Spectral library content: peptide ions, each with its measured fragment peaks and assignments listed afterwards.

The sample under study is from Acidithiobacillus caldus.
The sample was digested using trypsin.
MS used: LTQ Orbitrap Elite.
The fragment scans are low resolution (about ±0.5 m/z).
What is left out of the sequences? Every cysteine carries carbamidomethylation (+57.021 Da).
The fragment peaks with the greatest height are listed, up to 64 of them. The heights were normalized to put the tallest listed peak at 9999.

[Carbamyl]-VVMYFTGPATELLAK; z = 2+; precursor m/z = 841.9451
331.25|575 "y3"
373.16|721 "b3"
381.17|596
399.12|980
444.30|614 "y4"
484.23|761
494.24|897
512.30|1833
536.21|1744 "b4"
583.29|657
597.38|926
607.34|906
625.37|2060
651.47|625
668.42|730
674.33|797 "y6"
678.42|1632
683.38|1137 "b5"
696.41|2607
705.86|1631
712.38|613 "y13-H2O(2+)"
761.95|778 "y14-H2O(2+)"
765.73|1075
766.38|1103 "b6-H2O"
770.92|1269 "y14(2+)"
784.40|2387 "b6"
823.40|9145 "b7-H2O"
823.97|2361
824.43|1963
826.37|3383
832.13|3225
832.51|5146 "precursor-H2O(2+)"
832.94|4130
883.46|655
899.52|8407 "y9"
954.46|1822
955.02|3108
955.50|720
982.98|2297
983.47|3029
983.97|1190
1000.56|1783 "y10"
1011.04|810
1025.05|1208
1025.54|814
1060.55|793
1068.55|541
1074.55|1225
1075.00|679
1129.62|1534 "y11-H2O"
1131.13|1075
1131.56|735
1147.55|8681 "y11"
1148.05|7426
1148.54|9999
1149.02|3557
1189.11|1233
1205.13|651
1210.05|682
1239.62|647 "b11"
1310.65|1205 "y12"
1352.62|503 "b12"
1465.65|1158 "b13"
1536.71|893 "b14"
Assignment confidence: 0.85